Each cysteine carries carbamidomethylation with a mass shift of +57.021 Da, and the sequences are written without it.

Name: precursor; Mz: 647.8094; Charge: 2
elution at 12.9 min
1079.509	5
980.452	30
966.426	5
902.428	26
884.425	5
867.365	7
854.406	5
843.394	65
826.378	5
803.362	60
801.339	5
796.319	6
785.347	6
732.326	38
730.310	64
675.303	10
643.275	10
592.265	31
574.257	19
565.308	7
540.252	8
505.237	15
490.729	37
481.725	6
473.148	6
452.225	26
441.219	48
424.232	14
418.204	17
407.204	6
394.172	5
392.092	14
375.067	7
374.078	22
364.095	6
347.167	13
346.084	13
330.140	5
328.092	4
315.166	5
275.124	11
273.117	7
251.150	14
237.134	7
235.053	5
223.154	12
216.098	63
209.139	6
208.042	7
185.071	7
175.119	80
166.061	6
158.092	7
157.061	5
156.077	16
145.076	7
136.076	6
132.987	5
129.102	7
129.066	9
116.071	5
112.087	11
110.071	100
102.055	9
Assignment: TNVHLSSDHER [high, 99%]
Modified residues: none
Mass error: -1.5 ppm
Intensity explained: 57%
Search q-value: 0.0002
Assignments:
175.119 y1+
441.219 y3+
643.275 y5+
730.310 y6+
843.394 y7+
980.452 y8+
490.729 y8++
216.098 b2+
315.166 b3+
452.225 b4+
565.308 b5+
854.406 b8+
158.092 y1-NH3+
481.725 y8-H2O++
424.232 a4+
209.139 VH-CO internal
223.154 HL-CO internal
237.134 VH internal
251.150 HL internal
102.055 E immonium
110.071 H immonium
112.087 R-NH3 immonium

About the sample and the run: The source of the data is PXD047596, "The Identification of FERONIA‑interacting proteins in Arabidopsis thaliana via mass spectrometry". Sample species: Arabidopsis thaliana. For digestion, trypsin was used. The fragmentation method was HCD, and the measurements were made on Q Exactive HF-X.